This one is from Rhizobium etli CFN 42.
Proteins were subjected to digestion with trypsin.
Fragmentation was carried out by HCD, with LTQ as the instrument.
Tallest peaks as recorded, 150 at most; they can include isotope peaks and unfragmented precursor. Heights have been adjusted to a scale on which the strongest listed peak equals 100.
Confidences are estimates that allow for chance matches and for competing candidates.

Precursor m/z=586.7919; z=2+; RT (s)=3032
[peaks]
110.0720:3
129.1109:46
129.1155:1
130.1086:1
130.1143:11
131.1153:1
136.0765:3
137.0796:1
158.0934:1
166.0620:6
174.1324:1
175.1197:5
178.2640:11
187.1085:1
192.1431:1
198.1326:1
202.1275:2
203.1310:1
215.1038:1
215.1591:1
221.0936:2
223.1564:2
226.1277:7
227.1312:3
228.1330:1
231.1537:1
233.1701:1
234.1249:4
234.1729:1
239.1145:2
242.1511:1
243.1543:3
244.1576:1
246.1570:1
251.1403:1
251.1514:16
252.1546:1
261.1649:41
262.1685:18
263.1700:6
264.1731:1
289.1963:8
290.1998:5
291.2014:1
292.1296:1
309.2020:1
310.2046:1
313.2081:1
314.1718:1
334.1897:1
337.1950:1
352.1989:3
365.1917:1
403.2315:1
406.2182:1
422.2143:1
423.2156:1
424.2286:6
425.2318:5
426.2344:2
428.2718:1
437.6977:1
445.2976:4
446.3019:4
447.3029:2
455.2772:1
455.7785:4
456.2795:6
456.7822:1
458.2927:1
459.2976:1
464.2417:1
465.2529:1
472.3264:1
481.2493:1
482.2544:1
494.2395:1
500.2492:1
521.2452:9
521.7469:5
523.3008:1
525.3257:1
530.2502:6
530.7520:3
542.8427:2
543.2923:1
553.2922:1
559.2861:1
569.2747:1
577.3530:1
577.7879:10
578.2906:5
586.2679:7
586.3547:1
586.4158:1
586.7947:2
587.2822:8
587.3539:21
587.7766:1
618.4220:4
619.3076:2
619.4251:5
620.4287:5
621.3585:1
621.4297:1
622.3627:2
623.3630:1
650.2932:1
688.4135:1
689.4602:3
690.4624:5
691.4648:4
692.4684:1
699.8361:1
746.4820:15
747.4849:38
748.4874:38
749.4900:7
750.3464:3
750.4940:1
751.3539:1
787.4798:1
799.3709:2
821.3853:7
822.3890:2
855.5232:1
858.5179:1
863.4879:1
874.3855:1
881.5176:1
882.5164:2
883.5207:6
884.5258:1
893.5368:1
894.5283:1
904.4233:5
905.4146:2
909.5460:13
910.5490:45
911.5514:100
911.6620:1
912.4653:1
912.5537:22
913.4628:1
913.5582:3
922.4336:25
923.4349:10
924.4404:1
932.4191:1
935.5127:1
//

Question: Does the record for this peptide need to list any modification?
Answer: Modifications to report: none.

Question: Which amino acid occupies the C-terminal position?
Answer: R = arginine.

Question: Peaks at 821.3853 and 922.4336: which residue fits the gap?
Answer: Spacing 101.0483 -> threonine (T), residue mass 101.0477.

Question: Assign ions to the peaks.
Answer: y1 = 175.1197; y3 = 403.2315; y5 = 619.3076; y6 = 750.3464; y7 = 821.3853; y8 = 922.4336; y9^2 = 530.2502; b2 = 251.1514; b3 = 352.1989; y1-NH3 = 158.0934; y8-H2O = 904.4233; y8-NH3 = 905.4146; y9-H2O^2 = 521.2452; b3-H2O = 334.1897; a2 = 223.1564; parent-H2O^2 = 577.7879; parent^2 = 586.7947; H immonium = 110.0720; R immonium = 129.1155; b2 isotope = 252.1546; y9-H2O^2 isotope = 521.7469; y9^2 isotope = 530.7520; parent-H2O^2 isotope = 578.2906; y6 isotope = 751.3539; y7 isotope = 822.3890; y8 isotope = 923.4349; y8 2nd isotope = 924.4404

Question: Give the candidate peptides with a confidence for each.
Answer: IHTAMSELDR (high, 99%)

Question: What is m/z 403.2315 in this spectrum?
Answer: m/z 403.2315 is identified as y3, representing the last 3 residues (LDR), charge 1+.

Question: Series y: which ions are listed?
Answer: y1, y3, y5, y6, y7, y8 and y9.

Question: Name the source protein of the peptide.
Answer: DNA repair protein RadA (radA, Q2KAA3), residues 71 to 80.